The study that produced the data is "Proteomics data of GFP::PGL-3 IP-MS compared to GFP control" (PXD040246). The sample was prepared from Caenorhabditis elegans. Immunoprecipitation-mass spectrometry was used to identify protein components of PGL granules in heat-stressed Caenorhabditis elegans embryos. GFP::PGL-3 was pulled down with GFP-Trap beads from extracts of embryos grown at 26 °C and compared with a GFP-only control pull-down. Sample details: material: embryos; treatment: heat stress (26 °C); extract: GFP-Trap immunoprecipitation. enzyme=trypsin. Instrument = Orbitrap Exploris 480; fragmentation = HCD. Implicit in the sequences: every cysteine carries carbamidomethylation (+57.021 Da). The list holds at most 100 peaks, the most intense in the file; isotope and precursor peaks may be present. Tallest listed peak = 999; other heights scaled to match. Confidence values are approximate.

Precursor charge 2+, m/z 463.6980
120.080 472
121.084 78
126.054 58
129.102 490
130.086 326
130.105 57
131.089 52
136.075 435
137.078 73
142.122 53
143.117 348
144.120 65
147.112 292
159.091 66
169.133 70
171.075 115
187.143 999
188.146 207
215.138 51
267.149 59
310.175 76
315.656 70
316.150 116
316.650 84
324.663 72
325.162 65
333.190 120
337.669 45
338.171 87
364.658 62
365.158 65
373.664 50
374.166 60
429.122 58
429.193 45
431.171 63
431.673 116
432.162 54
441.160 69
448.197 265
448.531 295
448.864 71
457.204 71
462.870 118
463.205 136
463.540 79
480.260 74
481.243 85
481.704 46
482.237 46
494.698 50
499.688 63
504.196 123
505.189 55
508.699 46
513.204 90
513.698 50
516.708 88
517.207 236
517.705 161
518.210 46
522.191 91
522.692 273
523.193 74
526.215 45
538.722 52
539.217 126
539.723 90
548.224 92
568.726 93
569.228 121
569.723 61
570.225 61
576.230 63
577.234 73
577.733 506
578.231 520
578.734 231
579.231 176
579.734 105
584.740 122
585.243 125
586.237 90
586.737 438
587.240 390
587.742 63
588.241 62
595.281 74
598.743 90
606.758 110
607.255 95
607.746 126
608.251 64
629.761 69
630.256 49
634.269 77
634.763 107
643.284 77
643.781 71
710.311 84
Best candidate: ESDDFWK
Conf.: high, 90%
PTMs: none
Elemental formula: C42H55N9O15
Organism: Caenorhabditis elegans
Neutral mass: 925.381 Da
Residues the ladder does not order: E1-S2
Assignments:
| m/z | ion |
|---|---|
| 147.112 | y1 |
| 333.190 | y2 |
| 480.260 | y3 |
| 595.281 | y4 |
| 710.311 | y5 |
| 129.102 | y1-H2O |
| 130.086 | y1-NH3 |
| 429.122 | b4-H2O |
| 120.080 | Imm-F |
| 159.091 | Imm-W |
| 121.084 | Imm-F isotope |
| 130.105 | y1-H2O isotope |
| 131.089 | y1-NH3 isotope |